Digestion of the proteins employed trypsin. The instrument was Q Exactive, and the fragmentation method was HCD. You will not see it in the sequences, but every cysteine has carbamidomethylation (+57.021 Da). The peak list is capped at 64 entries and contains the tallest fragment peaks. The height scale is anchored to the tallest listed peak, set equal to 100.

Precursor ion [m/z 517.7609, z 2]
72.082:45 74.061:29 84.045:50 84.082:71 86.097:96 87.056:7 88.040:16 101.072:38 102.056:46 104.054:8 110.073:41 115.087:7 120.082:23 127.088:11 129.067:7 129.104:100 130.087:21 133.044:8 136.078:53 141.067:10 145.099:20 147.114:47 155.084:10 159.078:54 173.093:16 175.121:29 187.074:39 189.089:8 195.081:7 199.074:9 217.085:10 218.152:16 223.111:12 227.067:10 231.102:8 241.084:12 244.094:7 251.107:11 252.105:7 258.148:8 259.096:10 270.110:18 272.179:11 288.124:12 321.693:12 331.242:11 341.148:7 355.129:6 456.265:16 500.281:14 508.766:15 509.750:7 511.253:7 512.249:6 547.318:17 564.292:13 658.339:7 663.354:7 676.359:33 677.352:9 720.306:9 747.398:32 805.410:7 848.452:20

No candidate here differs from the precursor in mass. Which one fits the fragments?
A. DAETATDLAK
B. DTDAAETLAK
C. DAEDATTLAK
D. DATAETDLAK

Best fit: D
b and y ions with a match: 5 for A, 3 for B, 4 for C and 8 for D.

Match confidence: 0.99
Matched peaks: 147.114 (y1), 218.152 (y2), 331.242 (y3), 547.318 (y5), 676.359 (y6), 747.398 (y7), 848.452 (y8), 187.074 (b2), 288.124 (b3), 129.104 (y1-H2O), 130.087 (y1-NH3), 270.110 (b3-H2O), 341.148 (b4-H2O), 88.040 (a1), 159.078 (a2), 74.061 (T immonium), 84.045 (E-H2O immonium), 84.082 (K-NH3 immonium), 86.097 (L/I immonium), 102.056 (E immonium)